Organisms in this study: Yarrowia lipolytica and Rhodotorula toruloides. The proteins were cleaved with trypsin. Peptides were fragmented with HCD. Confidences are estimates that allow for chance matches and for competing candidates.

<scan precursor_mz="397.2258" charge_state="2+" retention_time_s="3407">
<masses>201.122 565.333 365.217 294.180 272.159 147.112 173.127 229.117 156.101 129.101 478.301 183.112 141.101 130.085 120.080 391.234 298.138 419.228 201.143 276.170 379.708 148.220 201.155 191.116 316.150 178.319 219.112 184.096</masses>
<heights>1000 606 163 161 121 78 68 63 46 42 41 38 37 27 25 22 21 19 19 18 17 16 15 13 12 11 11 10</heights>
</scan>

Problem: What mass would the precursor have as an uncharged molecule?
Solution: 792.437 Da, where the mass equals 2 times (m/z − 1.00728).

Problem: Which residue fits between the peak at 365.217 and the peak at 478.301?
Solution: The separation is 113.084, consistent with leucine or isoleucine (L/I) at residue mass 113.084.

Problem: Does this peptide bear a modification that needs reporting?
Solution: Nope.

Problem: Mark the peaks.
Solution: 147.112 = y1 +K, 294.180 = y2 +F, 365.217 = y3 +A, 478.301 = y4 +I, 565.333 = y5 +S, 229.117 = b2 +DI, 316.150 = b3 +S, 129.101 = y1-H2O, 130.085 = y1-NH3, 276.170 = y2-H2O, 298.138 = b3-H2O, 201.122 = a2, 191.116 = internal-AF-CO, 219.112 = internal-AF, 272.159 = internal-SIA, 419.228 = internal-SIAF, 120.080 = F immonium

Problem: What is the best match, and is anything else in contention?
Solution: {"DISIAFK": "high, 98%"}

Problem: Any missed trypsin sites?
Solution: Zero missed sites.

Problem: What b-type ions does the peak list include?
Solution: b2 and b3.

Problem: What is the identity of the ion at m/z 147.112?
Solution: m/z 147.112 corresponds to y1, i.e. the last residue (K), charge 1+.